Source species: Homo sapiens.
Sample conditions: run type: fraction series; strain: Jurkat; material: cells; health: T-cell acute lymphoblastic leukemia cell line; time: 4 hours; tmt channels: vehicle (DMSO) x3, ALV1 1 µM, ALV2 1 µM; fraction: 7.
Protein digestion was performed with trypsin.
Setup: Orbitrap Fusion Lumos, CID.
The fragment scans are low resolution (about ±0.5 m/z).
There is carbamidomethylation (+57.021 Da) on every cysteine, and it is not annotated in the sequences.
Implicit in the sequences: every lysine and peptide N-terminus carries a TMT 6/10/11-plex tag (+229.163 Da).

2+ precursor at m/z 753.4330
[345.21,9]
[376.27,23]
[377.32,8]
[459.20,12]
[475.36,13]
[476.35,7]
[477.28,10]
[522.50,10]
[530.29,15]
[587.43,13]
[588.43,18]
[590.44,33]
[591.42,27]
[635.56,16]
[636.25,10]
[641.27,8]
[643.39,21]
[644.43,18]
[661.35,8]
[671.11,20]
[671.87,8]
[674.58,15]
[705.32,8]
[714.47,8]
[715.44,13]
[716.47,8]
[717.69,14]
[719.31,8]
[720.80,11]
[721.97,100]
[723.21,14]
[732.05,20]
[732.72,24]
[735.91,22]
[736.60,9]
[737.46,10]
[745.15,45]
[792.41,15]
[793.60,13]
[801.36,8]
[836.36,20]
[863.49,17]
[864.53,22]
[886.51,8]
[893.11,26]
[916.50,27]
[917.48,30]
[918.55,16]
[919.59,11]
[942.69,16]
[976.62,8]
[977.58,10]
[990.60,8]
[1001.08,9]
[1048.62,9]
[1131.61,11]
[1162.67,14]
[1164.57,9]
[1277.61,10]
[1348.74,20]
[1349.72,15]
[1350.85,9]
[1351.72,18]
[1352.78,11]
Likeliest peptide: DNALASDLTK
Posterior probability: 99%
Not ruled out: n/a
Calculated monoisotopic mass: 1504.8503 Da
Mass error: +0.8 ppm
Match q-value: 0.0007
Protein's organism: Homo sapiens
Residues whose order the peaks leave open: none
Interpreted peaks: {"345.21": "b1", "376.27": "y1", "377.32": "y1 M+1", "459.20": "b2", "477.28": "y2", "530.29": "b3", "590.44": "y3", "643.39": "b4", "705.32": "y4", "714.47": "b5", "792.41": "y5", "801.36": "b6", "863.49": "y6", "916.50": "b7", "976.62": "y7"}